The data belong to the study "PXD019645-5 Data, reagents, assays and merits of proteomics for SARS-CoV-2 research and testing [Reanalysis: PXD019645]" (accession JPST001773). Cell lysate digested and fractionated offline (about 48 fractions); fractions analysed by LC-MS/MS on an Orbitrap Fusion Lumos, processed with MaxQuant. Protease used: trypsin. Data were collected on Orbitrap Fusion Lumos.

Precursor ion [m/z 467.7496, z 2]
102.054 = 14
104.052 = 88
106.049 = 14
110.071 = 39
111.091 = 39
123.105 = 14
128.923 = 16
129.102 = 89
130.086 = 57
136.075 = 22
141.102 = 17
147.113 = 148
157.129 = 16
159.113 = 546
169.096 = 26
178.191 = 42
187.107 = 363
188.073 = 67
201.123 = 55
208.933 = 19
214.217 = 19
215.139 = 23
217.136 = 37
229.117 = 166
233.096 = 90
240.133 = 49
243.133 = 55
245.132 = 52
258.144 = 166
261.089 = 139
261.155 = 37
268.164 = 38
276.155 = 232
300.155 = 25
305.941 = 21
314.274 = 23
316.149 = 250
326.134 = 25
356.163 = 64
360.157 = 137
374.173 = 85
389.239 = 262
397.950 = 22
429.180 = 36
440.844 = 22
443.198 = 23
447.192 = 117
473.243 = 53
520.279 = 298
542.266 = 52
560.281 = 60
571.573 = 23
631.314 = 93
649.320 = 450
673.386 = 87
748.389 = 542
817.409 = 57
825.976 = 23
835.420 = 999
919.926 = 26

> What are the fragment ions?
- 835.420: y7
- 159.113: a2
- 748.389: y6
- 649.320: y5
- 187.107: b2
- 520.279: y4
- 389.239: y3
- 316.149: int SVE
- 276.155: y2
- 229.117: int VE
- 258.144: y2-H2O
- 147.113: y1
- 261.089: int EM
- 360.157: int VEM
- 447.192: int SVEM
- 631.314: y5-H2O
- 233.096: int EM-CO
- 129.102: y1-H2O
- 104.052: M immonium
- 374.173: int EML
- 356.163: int EML-H2O
- 817.409: y7-H2O
- 130.086: y1-NH3
- 243.133: int LE
- 201.123: int VE-CO
- 473.243: int VEML
- 245.132: int ML
- 268.164: b3-H2O
- 217.136: int ML-CO
- 169.096: b2-H2O
- 215.139: int LE-CO
- 102.054: E immonium

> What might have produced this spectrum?
VSVEMLEK - high

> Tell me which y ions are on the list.
y1, y2, y3, y4, y5, y6 and y7.

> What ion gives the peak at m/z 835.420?
It is y7 at m/z 835.420: the last 7 residues (SVEMLEK), charge 1+.

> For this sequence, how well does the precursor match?
Calculated m/z: 467.7493; error: +0.6 ppm.

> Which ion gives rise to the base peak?
Ion: y7. m/z: 835.420. Corresponds to the last 7 residues (SVEMLEK), charge 1+.